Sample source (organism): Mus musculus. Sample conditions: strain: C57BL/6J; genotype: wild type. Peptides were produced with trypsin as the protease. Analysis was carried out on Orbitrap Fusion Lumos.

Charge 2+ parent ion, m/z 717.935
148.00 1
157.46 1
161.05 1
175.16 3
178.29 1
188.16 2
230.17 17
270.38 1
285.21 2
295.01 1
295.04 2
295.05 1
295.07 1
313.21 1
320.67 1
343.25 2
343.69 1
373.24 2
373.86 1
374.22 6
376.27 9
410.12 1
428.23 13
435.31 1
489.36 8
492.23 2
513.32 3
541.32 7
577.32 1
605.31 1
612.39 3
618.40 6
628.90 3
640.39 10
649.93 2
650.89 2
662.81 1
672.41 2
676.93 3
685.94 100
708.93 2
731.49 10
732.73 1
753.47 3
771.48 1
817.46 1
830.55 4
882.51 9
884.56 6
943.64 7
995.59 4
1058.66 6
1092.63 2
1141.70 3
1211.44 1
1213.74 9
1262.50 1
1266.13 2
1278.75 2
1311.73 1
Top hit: (tmt)-M(ox)DLVLELK(tmt), 99%
PTMs: a TMT 6/10/11-plex tag on the N-terminus, oxidation on M1 and a TMT 6/10/11-plex tag on K8; Molecular formula: C59[13C]8H117N11[15N]2O18S; Calculated monoisotopic mass: 1433.8569 Da; Share of listed intensity explained: 73%; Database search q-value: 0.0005; Source protein: Inositol 1,4,5-trisphosphate-gated calcium channel ITPR1 (Itpr1, P11881); Residues: 2081-2088; Protein's organism: Mus musculus
Ion assignments: 230.17 is intact tag, 376.27 is y1, 428.23 is b2-CH4SO, 489.36 is y2, 492.23 is b2, 541.32 is b3-CH4SO, 577.32 is a3, 605.31 is b3, 618.40 is y3, 640.39 is b4-CH4SO, 685.94 is prec-CH4SO++, 708.93 is prec-H2O++, 731.49 is y4, 753.47 is b5-CH4SO, 817.46 is b5, 830.55 is y5, 882.51 is b6-CH4SO, 943.64 is y6, 995.59 is b7-CH4SO, 1058.66 is y7